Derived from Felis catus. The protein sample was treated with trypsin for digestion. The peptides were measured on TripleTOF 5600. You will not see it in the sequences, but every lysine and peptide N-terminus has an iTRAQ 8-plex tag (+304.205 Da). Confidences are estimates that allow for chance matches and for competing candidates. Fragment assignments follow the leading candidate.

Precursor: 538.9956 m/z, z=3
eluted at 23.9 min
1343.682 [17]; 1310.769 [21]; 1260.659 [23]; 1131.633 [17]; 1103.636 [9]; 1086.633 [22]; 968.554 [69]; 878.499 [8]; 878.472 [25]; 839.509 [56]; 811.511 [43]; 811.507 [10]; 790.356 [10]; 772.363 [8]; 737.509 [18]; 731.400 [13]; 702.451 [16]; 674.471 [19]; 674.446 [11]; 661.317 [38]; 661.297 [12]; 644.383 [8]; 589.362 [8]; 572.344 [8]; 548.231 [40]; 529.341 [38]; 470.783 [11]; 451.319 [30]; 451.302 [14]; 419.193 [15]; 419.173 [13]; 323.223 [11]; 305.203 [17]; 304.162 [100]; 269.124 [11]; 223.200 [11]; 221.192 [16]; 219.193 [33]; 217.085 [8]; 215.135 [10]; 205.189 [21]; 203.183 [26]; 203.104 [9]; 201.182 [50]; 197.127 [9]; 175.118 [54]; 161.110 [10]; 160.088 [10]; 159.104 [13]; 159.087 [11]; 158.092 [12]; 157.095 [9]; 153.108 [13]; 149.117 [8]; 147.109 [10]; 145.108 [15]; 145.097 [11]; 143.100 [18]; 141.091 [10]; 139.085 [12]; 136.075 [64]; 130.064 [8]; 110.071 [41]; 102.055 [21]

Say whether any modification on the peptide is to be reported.
No, none to report.

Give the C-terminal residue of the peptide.
It is arginine (R).

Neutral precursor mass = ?
1613.965 Da, obtained as 3 × (m/z − 1.00728).

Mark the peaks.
{"y1+": 175.118, "y4+": 529.341, "y6+": 731.400, "y7+": 878.472, "b1+": 737.509, "b4+": 1086.633, "y1-NH3+": 158.092, "b6-NH3+": 1310.769}

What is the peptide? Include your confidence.
1. KFSDIQIR (confident)